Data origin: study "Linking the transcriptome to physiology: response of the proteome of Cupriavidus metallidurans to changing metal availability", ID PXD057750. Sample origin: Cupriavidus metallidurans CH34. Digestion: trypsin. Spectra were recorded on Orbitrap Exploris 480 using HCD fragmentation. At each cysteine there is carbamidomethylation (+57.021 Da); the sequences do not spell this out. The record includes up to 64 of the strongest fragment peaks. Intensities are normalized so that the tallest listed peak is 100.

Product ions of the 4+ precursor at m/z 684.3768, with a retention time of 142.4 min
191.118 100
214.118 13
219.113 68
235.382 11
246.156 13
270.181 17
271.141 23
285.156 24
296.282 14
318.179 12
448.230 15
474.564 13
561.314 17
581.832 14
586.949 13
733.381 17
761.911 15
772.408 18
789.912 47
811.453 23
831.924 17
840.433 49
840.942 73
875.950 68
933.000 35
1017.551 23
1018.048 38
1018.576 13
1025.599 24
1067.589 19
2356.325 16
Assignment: AFVNGIVGLLATGGSTNHTLHLIAMAR
Posterior probability: 90%
Mods: none
Precursor mass error: +1.2 ppm
Cleavages seen: 12 of 26
Species: Cupriavidus metallidurans
Measured neutral mass: 2733.478 Da
Order not shown by the fragments: A1-F2, N4-V7, G8-L10, G13-N17, T19-L20, H21-L22, A24-M25, A26-R27
Peak annotations:
246.156 → y2
448.230 → y4
561.314 → y5
811.453 → y7
1025.599 → y9
581.832 → y10++
789.912 → y15++
840.433 → y16++
875.950 → y17++
1017.551 → y20++
219.113 → b2
318.179 → b3
831.924 → y16-NH3++
191.118 → a2
214.118 → internal VN
270.181 → internal GIV
271.141 → internal VNG
285.156 → internal NGI
840.942 → y16++ isotope
1018.048 → y20++ isotope